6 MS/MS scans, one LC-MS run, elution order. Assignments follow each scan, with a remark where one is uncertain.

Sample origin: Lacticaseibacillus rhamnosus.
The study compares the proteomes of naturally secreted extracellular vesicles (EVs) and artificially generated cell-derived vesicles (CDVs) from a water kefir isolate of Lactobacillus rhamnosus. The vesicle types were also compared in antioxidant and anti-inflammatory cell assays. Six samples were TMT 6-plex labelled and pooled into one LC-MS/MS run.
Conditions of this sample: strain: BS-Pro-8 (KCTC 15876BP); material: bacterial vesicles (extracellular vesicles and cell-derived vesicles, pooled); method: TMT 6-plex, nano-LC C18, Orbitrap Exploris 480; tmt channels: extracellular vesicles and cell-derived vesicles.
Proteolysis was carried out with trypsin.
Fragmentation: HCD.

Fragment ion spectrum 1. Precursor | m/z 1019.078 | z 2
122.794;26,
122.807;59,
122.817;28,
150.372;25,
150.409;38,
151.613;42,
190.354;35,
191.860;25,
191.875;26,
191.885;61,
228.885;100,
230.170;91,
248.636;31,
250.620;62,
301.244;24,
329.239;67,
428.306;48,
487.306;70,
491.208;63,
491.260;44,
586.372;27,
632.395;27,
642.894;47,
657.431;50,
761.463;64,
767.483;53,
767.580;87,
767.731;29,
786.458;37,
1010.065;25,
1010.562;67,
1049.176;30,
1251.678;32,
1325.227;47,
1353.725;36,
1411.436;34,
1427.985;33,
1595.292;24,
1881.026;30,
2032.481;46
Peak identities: 230.17 [whole tag] | 301.24 [a1] | 329.24 [b1] | 428.31 [b2] | 487.31 [y2-NH3] | 586.37 [b4] | 632.40 [y3] | 786.46 [b6] | 1010.07 [precursor-H2O^2] | 1010.56 [precursor-NH3^2] | 1251.68 [y9]
Rank 1: [+229.1629]-VVGTAQ[+0.9840]GNYTALQQK[+229.1629] (tentative)

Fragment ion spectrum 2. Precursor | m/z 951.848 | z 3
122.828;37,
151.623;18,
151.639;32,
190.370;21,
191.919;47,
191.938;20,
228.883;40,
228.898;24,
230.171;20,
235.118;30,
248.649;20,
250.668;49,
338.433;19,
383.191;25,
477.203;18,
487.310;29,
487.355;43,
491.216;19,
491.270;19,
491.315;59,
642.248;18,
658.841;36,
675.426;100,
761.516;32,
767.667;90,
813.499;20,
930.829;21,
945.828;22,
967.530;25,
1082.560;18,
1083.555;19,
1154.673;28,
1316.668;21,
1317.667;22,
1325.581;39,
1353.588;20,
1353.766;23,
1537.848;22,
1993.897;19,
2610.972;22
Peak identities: 230.17 [whole tag] | 383.19 [internal PAVD] | 491.22 [internal YEPT] | 642.25 [internal PHDYE] | 658.84 [y9^2] | 675.43 [y4] | 813.50 [b6] | 945.83 [precursor-NH3^3] | 967.53 [y6] | 1082.56 [y7] | 1083.56 [y7+i] | 1154.67 [b9] | 1316.67 [y9] | 1317.67 [y9+i]
Rank 1: [+229.1629]-VAVQSVINNPAVDPHDYEPTTK[+229.1629] picked at isotope +1 (good)

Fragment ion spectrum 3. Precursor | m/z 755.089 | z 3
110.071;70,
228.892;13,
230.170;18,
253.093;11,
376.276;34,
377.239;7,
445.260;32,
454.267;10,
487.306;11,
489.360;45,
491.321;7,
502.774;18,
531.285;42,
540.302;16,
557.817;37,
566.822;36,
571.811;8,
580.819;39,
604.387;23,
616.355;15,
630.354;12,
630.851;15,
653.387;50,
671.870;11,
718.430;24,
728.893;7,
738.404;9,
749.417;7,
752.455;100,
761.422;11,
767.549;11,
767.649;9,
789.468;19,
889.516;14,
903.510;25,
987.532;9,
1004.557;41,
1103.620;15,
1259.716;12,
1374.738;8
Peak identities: 110.07 [Imm-H] | 230.17 [whole tag] | 253.09 [internal HN[+0.9840]] | 376.28 [y1] | 377.24 [b1] | 445.26 [b5^2] | 489.36 [y2] | 502.77 [b6^2] | 531.29 [b7^2] | 540.30 [b2] | 571.81 [b8-H2O^2] | 580.82 [b8^2] | 604.39 [y3] | 630.35 [b9^2] | 630.85 [b9^2+i] | 653.39 [b3] | 671.87 [b10-H2O^2] | 718.43 [y4] | 728.89 [b11-H2O^2] | 749.42 [precursor-NH3^3] | 752.46 [b4] | 789.47 [y5] | 889.52 [b5] | 903.51 [y6] | 1103.62 [y8] | 1374.74 [y11]
Rank 1: [+229.1629]-FYLVHN[+0.9840]GVVTNANDLK[+229.1629] (good)

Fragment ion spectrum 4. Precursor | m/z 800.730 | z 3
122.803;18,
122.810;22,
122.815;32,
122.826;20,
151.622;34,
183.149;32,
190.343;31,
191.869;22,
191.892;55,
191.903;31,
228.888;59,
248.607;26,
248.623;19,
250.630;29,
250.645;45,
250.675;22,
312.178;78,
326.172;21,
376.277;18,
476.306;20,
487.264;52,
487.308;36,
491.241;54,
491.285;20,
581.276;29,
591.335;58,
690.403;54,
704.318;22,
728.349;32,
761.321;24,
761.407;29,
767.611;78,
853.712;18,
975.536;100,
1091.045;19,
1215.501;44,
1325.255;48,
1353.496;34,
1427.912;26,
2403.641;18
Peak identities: 312.18 [y2] | 326.17 [internal DPI] | 476.31 [b2] | 581.28 [y5] | 591.34 [b3] | 690.40 [b4] | 704.32 [y13-H2O^2] | 728.35 [y6] | 975.54 [b7] | 1215.50 [y11]
Rank 1: [+229.1629]-VFN[+0.9840]VLGDPIDDGEAFGPDHR (good)

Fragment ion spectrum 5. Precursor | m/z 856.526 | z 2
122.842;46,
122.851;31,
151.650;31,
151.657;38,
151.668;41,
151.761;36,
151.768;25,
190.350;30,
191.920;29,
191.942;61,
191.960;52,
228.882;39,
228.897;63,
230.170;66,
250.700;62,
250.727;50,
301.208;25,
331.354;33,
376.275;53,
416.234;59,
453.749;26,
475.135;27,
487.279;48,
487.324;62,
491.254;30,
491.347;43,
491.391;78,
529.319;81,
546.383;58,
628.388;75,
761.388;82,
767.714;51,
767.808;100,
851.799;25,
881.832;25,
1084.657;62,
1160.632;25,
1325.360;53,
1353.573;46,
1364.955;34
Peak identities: 230.17 [whole tag] | 301.21 [b1] | 376.28 [y1] | 416.23 [b2] | 529.32 [b3] | 546.38 [y3] | 628.39 [b4] | 1084.66 [y8]
Rank 1: [+229.1629]-ADLVPNLVN[+0.9840]AVK[+229.1629] (fair) / [+229.1629]-ADLVPN[+0.9840]LVNAVK[+229.1629] (speculative)

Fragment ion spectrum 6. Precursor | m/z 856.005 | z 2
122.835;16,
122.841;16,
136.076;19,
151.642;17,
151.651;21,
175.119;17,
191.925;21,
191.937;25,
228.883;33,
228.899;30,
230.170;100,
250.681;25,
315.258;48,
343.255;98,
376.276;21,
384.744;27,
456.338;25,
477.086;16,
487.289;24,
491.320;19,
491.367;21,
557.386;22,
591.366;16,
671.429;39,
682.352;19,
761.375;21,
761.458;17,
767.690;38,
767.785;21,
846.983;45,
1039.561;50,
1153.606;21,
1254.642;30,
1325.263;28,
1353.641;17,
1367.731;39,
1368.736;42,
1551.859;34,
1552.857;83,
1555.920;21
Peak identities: 136.08 [Imm-Y] | 175.12 [y1] | 230.17 [whole tag] | 315.26 [a1] | 343.26 [b1] | 456.34 [b2] | 557.39 [b3] | 671.43 [b4] | 682.35 [y6] | 846.98 [precursor-NH3^2] | 1039.56 [y9] | 1153.61 [y10] | 1254.64 [y11] | 1367.73 [y12] | 1368.74 [y12+i]
Rank 1: [+229.1629]-LLTNPLFSYIGSR picked at isotope +1 (good)